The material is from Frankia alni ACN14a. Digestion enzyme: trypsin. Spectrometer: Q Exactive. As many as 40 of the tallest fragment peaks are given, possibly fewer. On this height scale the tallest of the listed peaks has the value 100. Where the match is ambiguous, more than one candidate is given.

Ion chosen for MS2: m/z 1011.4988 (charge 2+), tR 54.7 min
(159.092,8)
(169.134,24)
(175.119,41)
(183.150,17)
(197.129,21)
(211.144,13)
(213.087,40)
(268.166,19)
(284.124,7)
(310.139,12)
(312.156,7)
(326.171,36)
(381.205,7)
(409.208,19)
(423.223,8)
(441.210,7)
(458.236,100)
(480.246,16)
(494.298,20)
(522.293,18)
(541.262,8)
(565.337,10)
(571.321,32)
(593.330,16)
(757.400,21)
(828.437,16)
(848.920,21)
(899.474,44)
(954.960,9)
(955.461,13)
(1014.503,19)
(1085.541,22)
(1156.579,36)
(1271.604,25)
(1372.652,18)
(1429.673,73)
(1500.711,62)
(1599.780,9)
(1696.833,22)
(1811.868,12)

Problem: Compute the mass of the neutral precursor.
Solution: Multiplying (m/z − 1.00728) by 2 gives a neutral mass of 2020.983 Da.

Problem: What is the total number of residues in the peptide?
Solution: Residues: 20.

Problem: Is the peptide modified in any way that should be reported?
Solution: None.

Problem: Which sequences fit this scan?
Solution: LPDPVAGTDAADAAWLPADR
Posterior probability: 99%
Competing matches: none close

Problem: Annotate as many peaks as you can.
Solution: 458.236: y4 | 1429.673: y14 | 1500.711: y15 | 899.474: y8 | 175.119: y1 | 213.087: int. PD | 326.171: b3 | 1156.579: y11 | 571.321: y5 | 1271.604: y12 | 169.134: int. PV-CO | 1696.833: y17 | 1085.541: y10 | 848.920: y17++ | 757.400: y6 | 197.129: int. PV | 494.298: a5 | 268.166: int. PVA | 1014.503: y9 | 409.208: int. PDPV | 1372.652: y13 | 522.293: b5 | 183.150: a2 | 480.246: int. PDPVA | 828.437: y7 | 593.330: b6 | 211.144: b2 | 955.461: y19++ 13C | 1811.868: y18 | 310.139: int. PDP | 565.337: a6 | 1599.780: y16 | 954.960: y19++ | 423.223: b4 | 159.092: imm. W | 541.262: int. PVAGTD | 284.124: int. PAD | 441.210: y4-NH3 | 312.156: int. DPV

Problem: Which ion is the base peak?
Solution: m/z 458.236 = y4; the last 4 residues (PADR), charge 1+.

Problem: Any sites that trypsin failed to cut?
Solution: Missed cleavages: none.

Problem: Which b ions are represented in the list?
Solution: b2, b3, b4, b5 and b6.